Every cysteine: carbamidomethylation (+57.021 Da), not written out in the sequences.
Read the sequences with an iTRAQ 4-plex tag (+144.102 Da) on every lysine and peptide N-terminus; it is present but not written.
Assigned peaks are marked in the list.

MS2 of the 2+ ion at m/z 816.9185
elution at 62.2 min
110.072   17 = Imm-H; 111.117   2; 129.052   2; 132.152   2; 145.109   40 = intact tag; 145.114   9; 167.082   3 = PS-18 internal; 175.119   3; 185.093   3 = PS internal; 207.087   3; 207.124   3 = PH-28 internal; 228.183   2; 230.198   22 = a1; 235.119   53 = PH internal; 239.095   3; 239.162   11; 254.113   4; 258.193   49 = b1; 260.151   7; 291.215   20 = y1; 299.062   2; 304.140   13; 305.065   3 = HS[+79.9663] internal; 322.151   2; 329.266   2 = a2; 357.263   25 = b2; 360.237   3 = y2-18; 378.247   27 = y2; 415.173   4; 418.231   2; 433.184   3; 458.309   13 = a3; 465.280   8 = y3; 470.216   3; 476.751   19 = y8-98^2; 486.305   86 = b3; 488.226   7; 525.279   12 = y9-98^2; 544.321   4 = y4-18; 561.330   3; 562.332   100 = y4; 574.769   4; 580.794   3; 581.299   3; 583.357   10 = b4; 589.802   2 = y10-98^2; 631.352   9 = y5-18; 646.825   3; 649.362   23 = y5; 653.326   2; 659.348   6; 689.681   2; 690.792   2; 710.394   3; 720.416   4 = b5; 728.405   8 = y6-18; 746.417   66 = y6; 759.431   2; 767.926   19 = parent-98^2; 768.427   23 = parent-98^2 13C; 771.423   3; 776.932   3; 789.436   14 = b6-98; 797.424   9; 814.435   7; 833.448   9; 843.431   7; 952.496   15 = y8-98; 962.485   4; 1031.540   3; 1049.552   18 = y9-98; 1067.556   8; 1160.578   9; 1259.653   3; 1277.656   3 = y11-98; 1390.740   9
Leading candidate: LVEPHS[+79.9663]PSPSSK, 0.99
Modified residues: phosphorylation on S6 | Elemental formula: C63[13C]6H114N17[15N]2O24P | Calculated mass: 1631.8164 Da | Precursor error: +3.7 ppm | Intensity explained: 79% | Order not shown by the fragments: none

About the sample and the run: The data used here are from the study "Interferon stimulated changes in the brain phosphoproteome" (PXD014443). Organism(s): Mus musculus. The proteins were cleaved with trypsin. Source instrument: Q Exactive.